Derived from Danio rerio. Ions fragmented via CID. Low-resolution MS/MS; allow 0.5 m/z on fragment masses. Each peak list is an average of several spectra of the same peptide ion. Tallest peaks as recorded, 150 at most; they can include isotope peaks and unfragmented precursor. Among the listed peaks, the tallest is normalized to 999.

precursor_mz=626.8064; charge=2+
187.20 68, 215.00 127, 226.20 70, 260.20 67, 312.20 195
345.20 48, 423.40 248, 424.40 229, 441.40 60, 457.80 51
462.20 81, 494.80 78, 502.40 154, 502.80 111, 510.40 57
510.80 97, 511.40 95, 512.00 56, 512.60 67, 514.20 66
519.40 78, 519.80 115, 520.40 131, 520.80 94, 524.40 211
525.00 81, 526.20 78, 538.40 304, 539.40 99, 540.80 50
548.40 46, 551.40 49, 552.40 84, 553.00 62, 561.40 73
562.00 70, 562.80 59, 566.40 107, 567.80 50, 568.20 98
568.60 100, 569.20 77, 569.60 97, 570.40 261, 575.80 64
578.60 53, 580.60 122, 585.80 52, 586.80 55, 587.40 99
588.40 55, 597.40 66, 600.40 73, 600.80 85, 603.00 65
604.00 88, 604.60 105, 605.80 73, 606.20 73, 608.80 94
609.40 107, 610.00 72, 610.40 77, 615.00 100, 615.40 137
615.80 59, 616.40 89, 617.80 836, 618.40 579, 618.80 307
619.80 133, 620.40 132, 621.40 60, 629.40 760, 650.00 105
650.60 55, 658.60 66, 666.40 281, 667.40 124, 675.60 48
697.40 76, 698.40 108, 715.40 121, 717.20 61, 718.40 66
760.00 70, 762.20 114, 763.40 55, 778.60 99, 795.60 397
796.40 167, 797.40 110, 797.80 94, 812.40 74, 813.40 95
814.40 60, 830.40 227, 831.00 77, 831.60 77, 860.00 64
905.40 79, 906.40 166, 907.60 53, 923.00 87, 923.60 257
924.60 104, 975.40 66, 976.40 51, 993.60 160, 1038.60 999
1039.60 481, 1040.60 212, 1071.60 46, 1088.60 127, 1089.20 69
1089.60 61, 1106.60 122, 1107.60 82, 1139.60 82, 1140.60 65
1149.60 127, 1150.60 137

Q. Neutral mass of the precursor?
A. Take the m/z, subtract 1.00728, multiply what remains by 2, and you get 1251.598 Da.

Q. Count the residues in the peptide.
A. Its length is 10 residues.

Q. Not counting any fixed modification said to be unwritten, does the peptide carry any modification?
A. Modifications to report: none.

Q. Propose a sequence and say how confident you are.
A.
* LTDQEQDYLK (prob. 99%)

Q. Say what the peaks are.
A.
m/z 187.20: a2
m/z 312.20: b3-H2O
m/z 423.40: y3
m/z 441.40: b4-NH3
m/z 538.40: y4
m/z 539.40: y4 13C
m/z 570.40: b5-NH3 or y9++
m/z 587.40: b5
m/z 617.80: precursor-H2O++
m/z 666.40: y5
m/z 667.40: y5 13C
m/z 697.40: b6-H2O
m/z 698.40: b6-NH3
m/z 715.40: b6
m/z 795.60: y6
m/z 796.40: y6 13C
m/z 812.40: b7-H2O
m/z 813.40: b7-NH3
m/z 814.40: b7-NH3 13C
m/z 830.40: b7
m/z 923.60: y7
m/z 924.60: y7 13C
m/z 993.60: b8
m/z 1038.60: y8
m/z 1039.60: y8 13C
m/z 1088.60: b9-H2O
m/z 1106.60: b9
m/z 1107.60: b9 13C
m/z 1139.60: y9
m/z 1140.60: y9 13C

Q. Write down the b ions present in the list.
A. b5, b6, b7, b8 and b9.

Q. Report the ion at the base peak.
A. The peak at m/z 1038.60 is y8: the last 8 residues (DQEQDYLK), charge 1+.

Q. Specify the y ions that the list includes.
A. y3, y4, y5, y6, y7, y8 and y9.